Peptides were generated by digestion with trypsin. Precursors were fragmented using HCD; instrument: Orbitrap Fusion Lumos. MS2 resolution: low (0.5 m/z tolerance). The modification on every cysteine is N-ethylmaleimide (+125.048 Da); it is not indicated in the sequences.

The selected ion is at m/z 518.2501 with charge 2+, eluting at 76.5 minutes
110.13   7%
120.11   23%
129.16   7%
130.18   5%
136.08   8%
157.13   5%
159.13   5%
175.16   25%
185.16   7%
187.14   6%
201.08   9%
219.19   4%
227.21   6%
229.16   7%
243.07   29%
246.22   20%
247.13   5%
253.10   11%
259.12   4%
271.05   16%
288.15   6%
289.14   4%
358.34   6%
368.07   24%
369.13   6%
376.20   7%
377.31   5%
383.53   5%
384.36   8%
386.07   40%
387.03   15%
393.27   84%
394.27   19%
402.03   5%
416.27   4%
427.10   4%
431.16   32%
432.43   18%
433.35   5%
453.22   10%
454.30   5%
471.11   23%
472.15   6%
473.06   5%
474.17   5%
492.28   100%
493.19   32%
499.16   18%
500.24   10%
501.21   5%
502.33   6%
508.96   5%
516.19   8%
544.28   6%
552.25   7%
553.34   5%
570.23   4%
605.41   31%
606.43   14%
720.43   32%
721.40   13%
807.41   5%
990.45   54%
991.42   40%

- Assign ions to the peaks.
  - y1, 175.16
- y2, 246.22
- y3, 393.27
- y4, 492.28
- y5, 605.41
- y6, 720.43
- y7, 807.41
- b3, 431.16
- b4, 544.28
- y1-H2O, 157.13
- y2-NH3, 229.16
- y3-NH3, 376.20
- a1, 201.08
- a2, 288.15
- immonium F, 120.11
- y3 isotope, 394.27
- y4 isotope, 493.19
- y5 isotope, 606.43
- y6 isotope, 721.40

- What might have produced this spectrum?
  CSDIVFAR (0.99)

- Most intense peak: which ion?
  m/z 492.28 represents y4, namely the last 4 residues (VFAR), charge 1+.

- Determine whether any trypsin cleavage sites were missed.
  Missed cleavages: none.

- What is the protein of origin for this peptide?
  Programmed cell death 6-interacting protein (PDCD6IP, Q8WUM4, Homo sapiens), residues 691 to 698; it is shared, with other genes numbering 1.

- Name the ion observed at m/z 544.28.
  The peak at m/z 544.28 is the ion b4, which here means the first 4 residues (CSDI), charge 1+.